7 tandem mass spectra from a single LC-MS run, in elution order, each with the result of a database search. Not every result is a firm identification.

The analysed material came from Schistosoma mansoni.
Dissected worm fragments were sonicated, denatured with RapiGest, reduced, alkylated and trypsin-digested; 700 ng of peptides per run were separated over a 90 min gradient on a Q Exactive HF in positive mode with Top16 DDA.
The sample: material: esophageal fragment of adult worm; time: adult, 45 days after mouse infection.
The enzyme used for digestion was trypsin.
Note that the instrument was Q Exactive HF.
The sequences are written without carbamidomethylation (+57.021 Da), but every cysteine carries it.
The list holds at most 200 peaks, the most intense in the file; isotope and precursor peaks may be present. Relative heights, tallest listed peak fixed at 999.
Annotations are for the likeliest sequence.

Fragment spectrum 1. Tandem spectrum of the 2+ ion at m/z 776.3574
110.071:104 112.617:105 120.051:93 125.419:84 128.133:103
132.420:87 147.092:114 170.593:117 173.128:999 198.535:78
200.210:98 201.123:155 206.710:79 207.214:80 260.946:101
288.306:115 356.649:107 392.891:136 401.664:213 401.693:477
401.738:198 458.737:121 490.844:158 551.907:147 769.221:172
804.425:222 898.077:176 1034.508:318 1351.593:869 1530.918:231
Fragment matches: 804.425 = y7, 1034.508 = y9, 1351.593 = y12, 201.123 = b2, 173.128 = a2
Best hit: TVSDDTESQQSQVK
Confidence in the match: 60%

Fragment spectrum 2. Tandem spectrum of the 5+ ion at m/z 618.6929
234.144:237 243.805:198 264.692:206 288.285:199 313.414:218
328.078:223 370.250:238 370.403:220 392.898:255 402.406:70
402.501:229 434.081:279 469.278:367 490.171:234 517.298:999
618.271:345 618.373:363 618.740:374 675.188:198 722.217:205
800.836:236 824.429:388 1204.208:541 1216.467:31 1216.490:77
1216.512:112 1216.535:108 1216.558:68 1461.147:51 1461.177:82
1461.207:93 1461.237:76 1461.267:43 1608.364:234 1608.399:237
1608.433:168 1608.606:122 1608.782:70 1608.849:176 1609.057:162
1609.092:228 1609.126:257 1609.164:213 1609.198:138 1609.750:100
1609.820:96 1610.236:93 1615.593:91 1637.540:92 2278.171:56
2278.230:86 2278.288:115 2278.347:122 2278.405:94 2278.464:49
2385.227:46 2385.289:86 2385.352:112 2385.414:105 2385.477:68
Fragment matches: no assignments
Best hit: not identified

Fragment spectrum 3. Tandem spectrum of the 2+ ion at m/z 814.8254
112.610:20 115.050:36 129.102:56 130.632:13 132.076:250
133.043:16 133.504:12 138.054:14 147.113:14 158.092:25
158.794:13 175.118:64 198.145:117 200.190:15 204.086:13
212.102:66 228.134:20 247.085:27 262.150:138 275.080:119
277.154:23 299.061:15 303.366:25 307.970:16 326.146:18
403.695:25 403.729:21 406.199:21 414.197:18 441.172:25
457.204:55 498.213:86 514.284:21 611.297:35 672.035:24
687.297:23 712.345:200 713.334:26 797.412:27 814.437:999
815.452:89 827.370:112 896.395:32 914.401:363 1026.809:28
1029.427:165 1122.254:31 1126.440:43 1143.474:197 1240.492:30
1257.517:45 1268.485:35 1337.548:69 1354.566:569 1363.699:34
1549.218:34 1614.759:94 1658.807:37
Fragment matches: no assignments
Best hit: no reliable match

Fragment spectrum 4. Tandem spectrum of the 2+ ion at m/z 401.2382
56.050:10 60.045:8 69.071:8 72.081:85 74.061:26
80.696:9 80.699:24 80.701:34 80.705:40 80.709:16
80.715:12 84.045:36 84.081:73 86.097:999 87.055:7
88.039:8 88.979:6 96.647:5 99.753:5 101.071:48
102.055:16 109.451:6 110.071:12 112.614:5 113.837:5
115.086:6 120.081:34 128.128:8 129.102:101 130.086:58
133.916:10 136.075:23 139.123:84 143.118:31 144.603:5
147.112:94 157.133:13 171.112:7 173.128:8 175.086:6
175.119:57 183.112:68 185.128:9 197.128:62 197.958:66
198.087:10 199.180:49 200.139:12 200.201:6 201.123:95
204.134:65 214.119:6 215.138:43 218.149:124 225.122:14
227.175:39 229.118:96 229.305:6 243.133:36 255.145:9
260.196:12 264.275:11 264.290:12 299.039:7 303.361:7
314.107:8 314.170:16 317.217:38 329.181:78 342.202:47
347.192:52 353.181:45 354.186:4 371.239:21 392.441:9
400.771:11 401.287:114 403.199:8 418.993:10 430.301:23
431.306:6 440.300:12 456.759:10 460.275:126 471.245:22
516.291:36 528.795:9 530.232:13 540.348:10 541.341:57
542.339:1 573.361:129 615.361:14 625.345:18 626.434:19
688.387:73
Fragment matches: 147.112 = y1, 218.149 = y2, 347.192 = y3, 460.275 = y4, 573.361 = y5, 688.387 = y6, 229.118 = b2, 342.202 = b3, 129.102 = y1-H2O, 130.086 = y1-NH3, 200.139 = y2-H2O, 329.181 = y3-H2O, 201.123 = a2, 199.180 = internal IL-CO, 215.138 = internal LE-CO, 225.122 = internal LE-H2O, 227.175 = internal IL, 243.133 = internal LE, 314.170 = internal LEA, 471.245 = internal DILE, 84.045 = E-H2O immonium, 84.081 = K-NH3 immonium, 86.097 = L/I immonium, 88.039 = D immonium, 102.055 = E immonium
Best hit: LDILEAK
Confidence in the match: 98%

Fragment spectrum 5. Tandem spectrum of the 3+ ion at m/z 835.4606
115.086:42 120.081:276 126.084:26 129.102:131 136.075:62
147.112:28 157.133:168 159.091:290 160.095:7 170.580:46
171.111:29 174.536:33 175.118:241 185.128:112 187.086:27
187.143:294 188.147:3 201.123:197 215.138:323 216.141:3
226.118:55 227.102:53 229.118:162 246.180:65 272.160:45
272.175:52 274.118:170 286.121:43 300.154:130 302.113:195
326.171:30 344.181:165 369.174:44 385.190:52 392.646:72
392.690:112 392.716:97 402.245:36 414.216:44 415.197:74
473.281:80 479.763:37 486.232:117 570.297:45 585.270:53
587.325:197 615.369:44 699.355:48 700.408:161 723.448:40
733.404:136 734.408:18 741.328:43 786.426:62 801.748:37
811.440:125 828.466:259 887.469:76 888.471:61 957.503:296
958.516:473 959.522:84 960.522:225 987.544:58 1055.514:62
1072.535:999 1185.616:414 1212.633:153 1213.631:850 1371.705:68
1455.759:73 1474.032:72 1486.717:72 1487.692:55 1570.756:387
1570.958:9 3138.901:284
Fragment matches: no assignments
Best hit: none found
Several fragments fit a peptide of similar m/z: AIDWLDEQINANIR, 2+, precursor 835.93. Ions: 175.118 = y1, 185.128 = b2, 300.154 = b3, 402.245 = y3, 473.281 = y4, 486.232 = b4, 587.325 = y5, 700.408 = y6, 828.466 = y7, 1072.535 = y9, 1185.616 = y10, 1371.705 = y11

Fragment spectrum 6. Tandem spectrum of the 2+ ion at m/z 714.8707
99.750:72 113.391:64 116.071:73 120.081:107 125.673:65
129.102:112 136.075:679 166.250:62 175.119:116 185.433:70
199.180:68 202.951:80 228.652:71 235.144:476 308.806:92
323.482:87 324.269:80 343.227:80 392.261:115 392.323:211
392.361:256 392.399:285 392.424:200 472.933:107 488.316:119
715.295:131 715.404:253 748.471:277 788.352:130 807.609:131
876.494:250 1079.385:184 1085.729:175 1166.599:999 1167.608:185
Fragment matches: 175.119 = y1, 488.316 = y4, 748.471 = y6, 1166.599 = y10, 235.144 = a2, 120.081 = F immonium, 136.075 = Y immonium, 1167.608 = y10 isotope
Best hit: YVSTDDFLSILR
Confidence in the match: 70%

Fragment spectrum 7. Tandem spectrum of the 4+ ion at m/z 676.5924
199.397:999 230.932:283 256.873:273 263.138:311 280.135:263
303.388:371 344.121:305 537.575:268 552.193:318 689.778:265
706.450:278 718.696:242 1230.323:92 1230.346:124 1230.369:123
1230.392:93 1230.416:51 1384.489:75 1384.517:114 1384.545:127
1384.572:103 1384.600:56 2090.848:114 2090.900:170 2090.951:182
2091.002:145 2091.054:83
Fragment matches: no assignments
Best hit: unassigned